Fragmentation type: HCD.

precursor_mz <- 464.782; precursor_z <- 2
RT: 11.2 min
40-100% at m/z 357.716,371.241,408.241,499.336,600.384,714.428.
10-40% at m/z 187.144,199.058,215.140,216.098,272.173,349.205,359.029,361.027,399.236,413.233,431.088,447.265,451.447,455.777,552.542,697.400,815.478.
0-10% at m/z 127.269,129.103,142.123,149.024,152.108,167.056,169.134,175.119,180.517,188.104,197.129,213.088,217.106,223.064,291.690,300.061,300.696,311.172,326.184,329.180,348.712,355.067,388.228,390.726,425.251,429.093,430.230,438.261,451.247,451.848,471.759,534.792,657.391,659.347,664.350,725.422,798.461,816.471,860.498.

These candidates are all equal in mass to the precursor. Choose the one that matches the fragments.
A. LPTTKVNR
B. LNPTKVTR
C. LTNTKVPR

Answer: C
A count of matched b and y ions gives 5 for A, 3 for B and 14 for C.

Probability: 0.99
Fragment annotation: 175.12 y1; 272.17 y2; 371.24 y3; 499.34 y4; 600.38 y5; 300.70 y5 2+; 714.43 y6; 357.72 y6 2+; 815.48 y7; 408.24 y7 2+; 215.14 b2; 329.18 b3; 430.23 b4; 657.39 b6; 291.69 y5-H2O 2+; 697.40 y6-NH3; 348.71 y6-H2O 2+; 349.21 y6-NH3 2+; 399.24 y7-H2O 2+; 197.13 b2-H2O; 311.17 b3-H2O; 187.14 a2; 455.78 precursor-H2O 2+; 188.10 internal TN-CO; 216.10 internal TN